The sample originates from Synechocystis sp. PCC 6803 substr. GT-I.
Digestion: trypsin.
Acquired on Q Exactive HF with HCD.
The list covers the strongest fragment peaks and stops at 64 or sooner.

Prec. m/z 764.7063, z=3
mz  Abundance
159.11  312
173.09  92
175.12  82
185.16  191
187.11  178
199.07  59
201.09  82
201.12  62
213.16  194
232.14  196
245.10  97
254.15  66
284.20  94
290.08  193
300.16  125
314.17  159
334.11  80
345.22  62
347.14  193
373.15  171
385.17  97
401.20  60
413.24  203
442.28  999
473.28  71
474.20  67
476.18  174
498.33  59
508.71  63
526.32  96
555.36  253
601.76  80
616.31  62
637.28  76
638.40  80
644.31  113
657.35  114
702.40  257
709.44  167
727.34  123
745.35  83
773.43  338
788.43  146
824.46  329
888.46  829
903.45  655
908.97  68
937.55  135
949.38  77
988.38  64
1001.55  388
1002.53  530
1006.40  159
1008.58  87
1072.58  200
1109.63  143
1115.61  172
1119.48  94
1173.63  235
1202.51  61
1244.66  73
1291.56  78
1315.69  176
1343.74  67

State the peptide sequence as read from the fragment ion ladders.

The precursor ion (m/z 764.7063, charge 3+) has a neutral mass of 2291.097 Da.

y series read C-terminus first; origin at water plus a proton (19.018):
y1 175.12: +156.10 = R
y2 232.14: +57.02 = G
y3 345.22: +113.08 = L/I
y4 442.28: +97.06 = P
y5 555.36: +113.08 = L/I
y6 702.40: +147.04 = M(+15.99)
y7 773.43: +71.03 = A
y8 888.46: +115.03 = D
y9 1001.55: +113.09 = L/I
y10 1072.58: +71.03 = A
y11 1173.63: +101.05 = T
y13 1343.74: +170.11 = a gap that could be A + V, or G + L/I
Gap from the last y ion to MH+: 948.36 = an unread stretch

The b series goes from the N-terminus, and its starting value is a proton (1.007):
b2 187.11: +186.10 = a gap that could be S + V
b3 347.14: +160.03 = C(+57.02)
b4 476.18: +129.04 = E
b? 949.38: +473.20 = an unread stretch
b? 1006.40: +57.02 = G
b? 1119.48: +113.08 = L/I
b? 1291.56: +172.08 = a gap that could be A + T

Reading, N- to C-terminus: [gap 186.10]C(cam)E[gap 473.20]GLTALDAM(ox)LPLGR (unresolved stretches are given as masses). Any L could be I.

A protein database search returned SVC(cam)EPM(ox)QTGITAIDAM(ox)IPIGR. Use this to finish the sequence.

186.10 Da is SV, whose residues add up to 186.100.
473.20 Da is PM(ox)QT, whose residues add up to 473.194.
Total: 2291.096 Da calculated, 2291.097 Da from the precursor.

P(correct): 0.99
Fragment matches:
159.11  a2
173.09  int. TA
175.12  y1
187.11  b2
232.14  y2
245.10  int. PM(ox)
290.08  int. C(cam)E
300.16  int. AID
334.11  int. DAM(ox)
345.22  y3
347.14  b3
373.15  int. PM(ox)Q
401.20  int. TAID
442.28  y4
474.20  int. PM(ox)QT
476.18  b4
555.36  y5
638.40  y6-CH4SO
644.31  int. PM(ox)QTGI
702.40  y6
709.44  y7-CH4SO
773.43  y7
824.46  y8-CH4SO
888.46  y8
908.97  y17++
937.55  y9-CH4SO
949.38  b8
988.38  b9-H2O
1001.55  y9
1006.40  b9
1008.58  y10-CH4SO
1072.58  y10
1109.63  y11-CH4SO
1119.48  b10
1173.63  y11
1202.51  b11-H2O
1291.56  b12
1343.74  y13